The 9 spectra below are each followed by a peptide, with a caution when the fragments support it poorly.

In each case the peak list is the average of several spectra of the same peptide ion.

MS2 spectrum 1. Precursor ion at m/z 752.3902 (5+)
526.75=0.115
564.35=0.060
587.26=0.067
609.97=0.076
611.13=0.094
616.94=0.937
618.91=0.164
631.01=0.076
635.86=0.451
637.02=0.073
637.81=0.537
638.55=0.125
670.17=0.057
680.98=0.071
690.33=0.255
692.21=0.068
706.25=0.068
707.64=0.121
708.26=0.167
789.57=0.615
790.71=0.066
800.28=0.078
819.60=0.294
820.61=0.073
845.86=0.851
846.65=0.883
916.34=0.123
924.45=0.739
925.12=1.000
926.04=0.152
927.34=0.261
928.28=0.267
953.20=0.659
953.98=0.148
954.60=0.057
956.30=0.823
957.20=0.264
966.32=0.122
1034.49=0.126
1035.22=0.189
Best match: [iTRAQ8plex]-GVNWTSIRPVYIYGPLNYNPVEEWFFHR
Conf.: 0.90
Annotated peaks:
609.97 b_8(2+)
616.94 y_14(3+)
635.86 y_15(3+)
680.98 y_10(2+)
690.33 y_16(3+)
708.26 b_10(2+)
789.57 b_11(2+)
819.60 y_12(2+)
845.86 b_12(2+)
924.45 y_14(2+)
953.20 y_15(2+)
956.30 b_14(2+)
966.32 y_23(3+)
1034.49 y_16(2+)

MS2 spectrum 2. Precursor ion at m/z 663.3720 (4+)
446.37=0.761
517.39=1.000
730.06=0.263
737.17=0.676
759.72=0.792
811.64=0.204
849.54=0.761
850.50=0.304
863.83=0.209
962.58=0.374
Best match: [iTRAQ8plex]-ITVSGYDK[iTRAQ8plex]SEIGQFAATVR
Conf.: 0.90
Annotated peaks:
446.37 y_4
517.39 y_5
737.17 b_8(2+)
849.54 y_8
850.50 y_8 M+1
863.83 y_13(2+)
962.58 y_9

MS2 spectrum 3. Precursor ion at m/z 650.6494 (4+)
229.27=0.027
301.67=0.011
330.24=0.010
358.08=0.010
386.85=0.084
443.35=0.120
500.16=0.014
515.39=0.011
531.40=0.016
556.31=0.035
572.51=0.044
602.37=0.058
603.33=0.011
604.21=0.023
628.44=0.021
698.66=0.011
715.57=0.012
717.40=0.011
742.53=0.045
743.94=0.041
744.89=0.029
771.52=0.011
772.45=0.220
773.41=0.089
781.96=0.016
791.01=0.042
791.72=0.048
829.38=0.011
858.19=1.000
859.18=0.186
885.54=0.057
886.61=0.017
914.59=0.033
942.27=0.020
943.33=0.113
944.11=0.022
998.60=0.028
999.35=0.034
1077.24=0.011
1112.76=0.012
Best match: [iTRAQ8plex]-LIALGLPEK[iTRAQ8plex]PLELPMFPL
Conf.: 0.99
Annotated peaks:
229.27 y_2
386.85 b_5(2+)
443.35 b_6(2+)
556.31 b_8(2+)
602.37 b_3
603.33 b_3 M+1
604.21 y_5
772.45 b_5 or b_9(2+)
858.19 y_12(2+)
885.54 b_6
886.61 b_6 M+1
914.59 y_13(2+)
943.33 y_14(2+)
998.60 b_13(2+)

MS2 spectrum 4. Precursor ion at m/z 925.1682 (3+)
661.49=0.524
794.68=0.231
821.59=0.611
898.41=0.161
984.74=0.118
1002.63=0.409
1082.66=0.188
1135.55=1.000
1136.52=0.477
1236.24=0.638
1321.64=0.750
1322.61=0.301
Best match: [iTRAQ8plex]-DELLEC[Carbamidomethyl]AGEVFANVTSGILK[iTRAQ8plex]
Conf.: 0.60
Not ruled out: another sequence or form, 0.40
Annotated peaks:
661.49 b_9(2+)
821.59 y_5
1135.55 b_7 or y_8
1321.64 b_9
1322.61 b_9 M+1

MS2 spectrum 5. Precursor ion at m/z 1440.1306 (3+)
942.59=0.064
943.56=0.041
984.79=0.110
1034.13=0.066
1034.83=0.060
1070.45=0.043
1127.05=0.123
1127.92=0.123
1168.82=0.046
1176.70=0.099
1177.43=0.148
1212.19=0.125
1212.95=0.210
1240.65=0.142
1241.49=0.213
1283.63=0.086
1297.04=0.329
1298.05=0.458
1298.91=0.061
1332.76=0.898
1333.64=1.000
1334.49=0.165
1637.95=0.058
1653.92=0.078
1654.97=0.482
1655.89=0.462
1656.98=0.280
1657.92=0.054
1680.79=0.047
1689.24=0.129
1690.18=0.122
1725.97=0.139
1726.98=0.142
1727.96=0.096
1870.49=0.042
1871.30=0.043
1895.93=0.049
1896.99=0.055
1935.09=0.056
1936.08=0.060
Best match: [iTRAQ8plex]-GK[iTRAQ8plex]DC[Carbamidomethyl]VPFLETLVVADVAGLAPGTGSLTVFTNEK[iTRAQ8plex]
Conf.: 0.90
Annotated peaks:
942.59 y_5
943.56 y_5 M+1
1127.05 y_20(2+) or b_15(2+)
1168.82 b_5
1212.19 b_17(2+)
1240.65 b_18(2+)
1297.04 b_19(2+)
1332.76 y_24(2+) or b_20(2+)
1654.97 y_13 or b_9
1689.24 b_28(2+)
1725.97 y_14
1726.98 y_14 M+1
1870.49 b_31(2+)
1895.93 y_16
1896.99 y_16 M+1

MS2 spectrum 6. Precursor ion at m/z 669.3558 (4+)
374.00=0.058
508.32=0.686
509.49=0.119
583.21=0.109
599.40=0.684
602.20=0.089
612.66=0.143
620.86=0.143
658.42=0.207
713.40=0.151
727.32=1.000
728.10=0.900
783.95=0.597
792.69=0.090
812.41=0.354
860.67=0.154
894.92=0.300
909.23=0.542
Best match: [iTRAQ8plex]-FFPYYAFNVLGGLDEEGK[iTRAQ8plex]
Conf.: 0.60
Not ruled out: another sequence or form, 0.40
Annotated peaks:
508.32 y_2
509.49 y_2 M+1
599.40 b_2
620.86 b_7(2+)
727.32 b_9(2+)
783.95 b_10(2+)
812.41 b_11(2+)

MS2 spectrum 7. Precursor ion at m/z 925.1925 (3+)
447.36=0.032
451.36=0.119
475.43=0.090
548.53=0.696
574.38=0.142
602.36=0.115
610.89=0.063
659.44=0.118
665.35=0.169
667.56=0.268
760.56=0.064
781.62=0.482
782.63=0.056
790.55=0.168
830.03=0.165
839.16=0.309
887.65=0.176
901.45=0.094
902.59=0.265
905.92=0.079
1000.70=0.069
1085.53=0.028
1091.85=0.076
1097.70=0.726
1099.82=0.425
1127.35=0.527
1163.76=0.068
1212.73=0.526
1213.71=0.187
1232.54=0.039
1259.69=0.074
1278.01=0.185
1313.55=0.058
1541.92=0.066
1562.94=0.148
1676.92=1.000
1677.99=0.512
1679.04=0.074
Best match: [iTRAQ8plex]-IIAGTAANM[Oxidation]GIDIDPPILEPK[iTRAQ8plex]
Conf.: 0.99
Annotated peaks:
451.36 y_1
548.53 y_2
574.38 a_3
602.36 b_3
610.89 b_10(2+)
659.44 b_4
667.56 b_11(2+)
760.56 b_5
781.62 b_13(2+)
790.55 y_4
830.03 b_14-18(2+)
839.16 b_14(2+)
887.65 b_15(2+)
902.59 b_7
1000.70 y_6
1097.70 y_7
1163.76 b_9
1212.73 y_8
1213.71 y_8 M+1
1676.92 b_14
1677.99 b_14 M+1

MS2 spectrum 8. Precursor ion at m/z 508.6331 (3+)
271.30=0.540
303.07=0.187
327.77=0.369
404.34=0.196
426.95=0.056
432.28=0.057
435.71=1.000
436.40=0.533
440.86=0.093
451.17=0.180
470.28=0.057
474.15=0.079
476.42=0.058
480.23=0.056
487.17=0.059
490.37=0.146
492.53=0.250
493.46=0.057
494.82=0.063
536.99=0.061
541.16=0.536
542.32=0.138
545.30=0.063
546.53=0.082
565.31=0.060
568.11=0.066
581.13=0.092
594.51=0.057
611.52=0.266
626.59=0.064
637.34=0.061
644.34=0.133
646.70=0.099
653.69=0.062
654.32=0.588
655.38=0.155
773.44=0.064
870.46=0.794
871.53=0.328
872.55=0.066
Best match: [iTRAQ8plex]-VHIPEVLEQR
Conf.: 0.99
Annotated peaks:
271.30 b_2(2+)
303.07 y_2
327.77 b_3(2+)
404.34 b_1
435.71 y_7(2+)
440.86 b_5(2+)
490.37 b_6(2+)
492.53 y_8(2+)
541.16 b_2
542.32 b_2 M+1
545.30 y_4
546.53 b_7(2+)
611.52 b_8(2+)
644.34 y_5
654.32 b_3
655.38 b_3 M+1
773.44 y_6
870.46 y_7
871.53 y_7 M+1

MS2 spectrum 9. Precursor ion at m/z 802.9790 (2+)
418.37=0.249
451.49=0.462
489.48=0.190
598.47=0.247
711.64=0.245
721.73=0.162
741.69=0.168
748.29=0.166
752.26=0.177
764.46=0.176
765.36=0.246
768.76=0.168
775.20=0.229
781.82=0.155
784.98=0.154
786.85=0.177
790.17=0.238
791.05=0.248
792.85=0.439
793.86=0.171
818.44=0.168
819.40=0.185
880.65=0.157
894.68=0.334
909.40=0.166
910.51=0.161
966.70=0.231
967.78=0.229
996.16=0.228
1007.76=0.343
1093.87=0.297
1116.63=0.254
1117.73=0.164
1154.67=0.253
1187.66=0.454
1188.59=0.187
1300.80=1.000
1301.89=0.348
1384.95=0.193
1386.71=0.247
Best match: [iTRAQ8plex]-LAFEQ[Deamidated]IFK[iTRAQ8plex]
Conf.: 0.99
Annotated peaks:
418.37 b_1
451.49 y_1
489.48 b_2
598.47 y_2
711.64 y_3
765.36 b_4
894.68 b_5
1007.76 b_6
1116.63 y_6
1117.73 y_6 M+1
1154.67 b_7
1187.66 y_7
1188.59 y_7 M+1

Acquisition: Organism(s): Arabidopsis thaliana. The spectra were recorded with CID fragmentation. Expect fragment mass errors of up to 0.5 m/z.